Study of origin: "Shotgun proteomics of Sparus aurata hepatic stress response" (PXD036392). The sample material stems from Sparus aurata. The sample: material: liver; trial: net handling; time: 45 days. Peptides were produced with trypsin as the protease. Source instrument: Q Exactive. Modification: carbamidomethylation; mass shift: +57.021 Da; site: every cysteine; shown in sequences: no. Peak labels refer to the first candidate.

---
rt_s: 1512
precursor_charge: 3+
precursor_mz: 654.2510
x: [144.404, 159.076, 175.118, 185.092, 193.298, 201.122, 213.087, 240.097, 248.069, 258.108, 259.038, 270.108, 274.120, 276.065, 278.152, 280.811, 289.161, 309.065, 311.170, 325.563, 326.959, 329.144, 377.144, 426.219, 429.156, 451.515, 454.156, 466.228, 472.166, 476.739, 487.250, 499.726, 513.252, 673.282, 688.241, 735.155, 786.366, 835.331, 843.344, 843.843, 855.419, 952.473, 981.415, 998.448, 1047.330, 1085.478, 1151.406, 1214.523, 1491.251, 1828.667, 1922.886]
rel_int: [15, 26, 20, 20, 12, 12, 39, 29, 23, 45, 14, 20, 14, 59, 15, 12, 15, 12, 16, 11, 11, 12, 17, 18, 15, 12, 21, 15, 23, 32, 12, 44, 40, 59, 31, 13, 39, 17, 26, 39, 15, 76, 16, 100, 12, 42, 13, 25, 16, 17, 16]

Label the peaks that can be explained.
175.118 = y(1) +R, 289.161 = y(2) +N, 426.219 = y(3) +H, 513.252 = y(4) +S, 673.282 = y(5) +C, 786.366 = y(6) +I, 998.448 = y(8) +PD, 499.726 = y(8)++, 1085.478 = y(9) +S, 1214.523 = y(10) +E, 843.344 = y(15)++, 276.065 = b(2) +DC, 981.415 = y(8)-NH3, 1828.667 = y(16)-NH3, 248.069 = a(2), 185.092 = SP internal, 213.087 = PD internal, 270.108 = PDG internal, 274.120 = IC internal, 472.166 = PDGSD internal, 843.843 = y(15)++ isotope

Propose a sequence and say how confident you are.
DCPDGSDESPDICSHNR (prob. 0.99)

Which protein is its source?
LDL receptor related protein 1 (LRP1, A0A671UYE3), residues 89 to 105.

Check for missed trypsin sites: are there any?
No missed sites.

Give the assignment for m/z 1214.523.
At m/z 1214.523 the ion is y(10), which denotes the last 10 residues (ESPDICSHNR), charge 1+.